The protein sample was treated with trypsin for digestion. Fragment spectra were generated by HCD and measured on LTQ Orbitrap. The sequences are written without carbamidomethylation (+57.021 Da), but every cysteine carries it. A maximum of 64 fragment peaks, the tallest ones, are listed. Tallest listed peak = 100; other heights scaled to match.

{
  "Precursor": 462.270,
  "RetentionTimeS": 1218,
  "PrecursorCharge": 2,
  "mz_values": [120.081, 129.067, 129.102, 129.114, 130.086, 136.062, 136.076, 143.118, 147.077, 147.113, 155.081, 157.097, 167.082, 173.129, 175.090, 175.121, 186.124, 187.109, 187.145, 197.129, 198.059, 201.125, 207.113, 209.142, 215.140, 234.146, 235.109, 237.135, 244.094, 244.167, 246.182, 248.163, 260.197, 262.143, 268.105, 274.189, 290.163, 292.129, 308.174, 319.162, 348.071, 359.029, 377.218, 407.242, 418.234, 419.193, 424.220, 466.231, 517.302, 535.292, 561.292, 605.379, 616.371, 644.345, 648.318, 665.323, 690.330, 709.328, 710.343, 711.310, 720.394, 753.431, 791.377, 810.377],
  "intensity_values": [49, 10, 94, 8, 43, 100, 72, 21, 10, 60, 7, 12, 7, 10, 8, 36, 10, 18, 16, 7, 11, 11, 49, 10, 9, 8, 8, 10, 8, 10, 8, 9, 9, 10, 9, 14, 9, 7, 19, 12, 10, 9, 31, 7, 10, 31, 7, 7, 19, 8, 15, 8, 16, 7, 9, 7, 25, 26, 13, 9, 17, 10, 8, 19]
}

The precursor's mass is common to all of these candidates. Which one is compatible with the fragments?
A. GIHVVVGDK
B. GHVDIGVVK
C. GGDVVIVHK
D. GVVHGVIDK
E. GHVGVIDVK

Option A. How many b and y ions match? 11 for A, 2 for B, 1 for C, 3 for D and 2 for E.

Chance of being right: 99%
Interpreted peaks:
- 129.102: y1-H2O
- 130.086: y1-NH3
- 143.118: a2
- 147.113: y1
- 262.143: y2
- 290.163: b3-H2O
- 308.174: b3
- 319.162: y3
- 377.218: y7 2+
- 407.242: b4
- 418.234: y4
- 517.302: y5
- 605.379: b6
- 616.371: y6
- 753.431: y7